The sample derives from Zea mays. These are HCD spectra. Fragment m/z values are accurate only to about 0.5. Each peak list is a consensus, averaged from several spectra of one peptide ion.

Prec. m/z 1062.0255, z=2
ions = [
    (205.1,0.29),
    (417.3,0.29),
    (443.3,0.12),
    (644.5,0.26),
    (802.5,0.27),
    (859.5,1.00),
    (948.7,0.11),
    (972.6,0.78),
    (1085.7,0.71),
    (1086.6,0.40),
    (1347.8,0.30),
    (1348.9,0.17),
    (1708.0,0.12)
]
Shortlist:
1) GM[Oxidation]IVDDEYVILGSANINQR - good
PTMs: oxidation on M2; Elemental formula: C90H147N25O32S; Matched intensity: 93%; Order taken from the database: G1-M2, I3-E7, Y8-V9, S13-A14, N15-R19
Annotated peaks: 205.1 (b2), 417.3 (y3 or b4), 644.5 (y5), 802.5 (y7), 859.5 (y8), 972.6 (y9), 1085.7 (y10), 1086.6 (y10 M+1), 1347.8 (y12), 1348.9 (y12 M+1)